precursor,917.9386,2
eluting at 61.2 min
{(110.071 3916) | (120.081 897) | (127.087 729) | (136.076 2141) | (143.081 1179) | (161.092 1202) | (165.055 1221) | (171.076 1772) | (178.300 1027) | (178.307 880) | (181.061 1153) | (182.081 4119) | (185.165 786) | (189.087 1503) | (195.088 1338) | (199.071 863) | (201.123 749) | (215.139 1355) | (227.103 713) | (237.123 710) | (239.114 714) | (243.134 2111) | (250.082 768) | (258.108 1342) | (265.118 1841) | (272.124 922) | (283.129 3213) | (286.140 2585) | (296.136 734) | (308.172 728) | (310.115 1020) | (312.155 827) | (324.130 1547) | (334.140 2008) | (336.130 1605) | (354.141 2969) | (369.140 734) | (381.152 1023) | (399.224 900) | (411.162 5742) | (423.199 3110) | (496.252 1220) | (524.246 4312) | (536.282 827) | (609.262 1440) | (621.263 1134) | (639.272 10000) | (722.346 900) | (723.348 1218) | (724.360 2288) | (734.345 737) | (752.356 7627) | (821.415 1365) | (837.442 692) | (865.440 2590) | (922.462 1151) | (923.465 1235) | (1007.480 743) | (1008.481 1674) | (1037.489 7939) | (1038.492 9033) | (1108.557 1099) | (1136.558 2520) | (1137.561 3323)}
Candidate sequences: {"DTHGIDILGDVIESSTY": "secure"}
Calculated monoisotopic mass: 1833.8632 Da
Share of listed intensity explained: 77%
Cleavages seen: 11 of 16
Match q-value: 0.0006
Organism: Scylla paramamosain
Residues whose order the peaks leave open: D1-H3, I12-S15
Peak identities:
ion	m/z
b6	639.272
b10+i	1038.492
b10	1037.489
b7	752.356
b4	411.162
b5	524.246
y1	182.081
Imm-H	110.071
b11+i	1137.561
y2	283.129
internal-HGID	423.199
b3	354.141
b8	865.440
internal-GID	286.140
b11	1136.558
b14-18^2	724.360
Imm-Y	136.076
internal-IE	243.134
y2-18	265.118
b3-18	336.130
a2	189.087
internal-IE-28	215.139
internal-HG	195.088
b9+i	923.465
a5	496.252
b9	922.462
b6-18	621.263
a11	1108.557
internal-GDV	272.124
internal-GIDI	399.224
b2-18	199.071
b7-18	734.345
internal-THG	296.136
internal-HGI	308.172
internal-TH	239.114
a8	837.442

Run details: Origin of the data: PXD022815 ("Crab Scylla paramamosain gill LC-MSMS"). This sample is of Scylla paramamosain origin. Gill proteins extracted with 8 M urea and sonication, cleaned up, separated by SDS-PAGE in five fractions, in-gel trypsin digestion, fractions pooled; C18 nanoLC with 194 min gradient on Orbitrap Fusion Lumos, DDA HCD; MaxQuant LFQ. Protein digestion was performed with trypsin. Instrument and fragmentation method: Orbitrap Fusion Lumos, HCD.